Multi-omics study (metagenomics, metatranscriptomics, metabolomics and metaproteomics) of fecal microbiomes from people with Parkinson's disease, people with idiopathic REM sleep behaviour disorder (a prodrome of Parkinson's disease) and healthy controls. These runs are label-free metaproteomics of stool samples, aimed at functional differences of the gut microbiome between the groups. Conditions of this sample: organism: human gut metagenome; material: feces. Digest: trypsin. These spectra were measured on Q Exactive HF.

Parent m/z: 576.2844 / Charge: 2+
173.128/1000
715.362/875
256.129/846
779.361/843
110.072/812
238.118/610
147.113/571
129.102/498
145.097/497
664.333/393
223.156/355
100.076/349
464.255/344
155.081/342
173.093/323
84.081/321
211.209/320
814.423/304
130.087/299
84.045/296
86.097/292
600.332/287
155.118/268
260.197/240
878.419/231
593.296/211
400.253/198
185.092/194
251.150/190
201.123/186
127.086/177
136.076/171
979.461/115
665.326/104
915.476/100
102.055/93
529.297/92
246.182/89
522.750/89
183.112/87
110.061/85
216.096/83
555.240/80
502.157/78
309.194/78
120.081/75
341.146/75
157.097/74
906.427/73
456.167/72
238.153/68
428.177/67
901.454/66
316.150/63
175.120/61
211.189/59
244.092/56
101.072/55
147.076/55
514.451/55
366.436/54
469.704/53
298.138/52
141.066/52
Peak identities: 147.113: y1, 260.197: y2, 464.255: y4, 593.296: y5, 664.333: y6, 779.361: y7, 173.093: b2, 129.102: y1-H2O, 130.087: y1-NH3, 400.253: y4-CH4SO, 529.297: y5-CH4SO, 600.332: y6-CH4SO, 715.362: y7-CH4SO, 915.476: y9-CH4SO, 155.081: b2-H2O, 256.129: b3-H2O, 145.097: a2, 298.138: int. TVD-H2O, 316.150: int. TVD, 84.045: immonium E-H2O, 84.081: immonium K-NH3, 86.097: immonium L/I, 102.055: immonium E
Leading candidate: ATTVDAEGM(ox)IK
ID confidence: near certain, 99%
Modifications: oxidation on M9
Calculated mass: 1150.5540 Da
Precursor error: +0.2 ppm
Explained intensity: 53%
Observed mass: 1150.554 Da
Order not fixed by the main ion series: A1-T2, T3-V4, G8-M9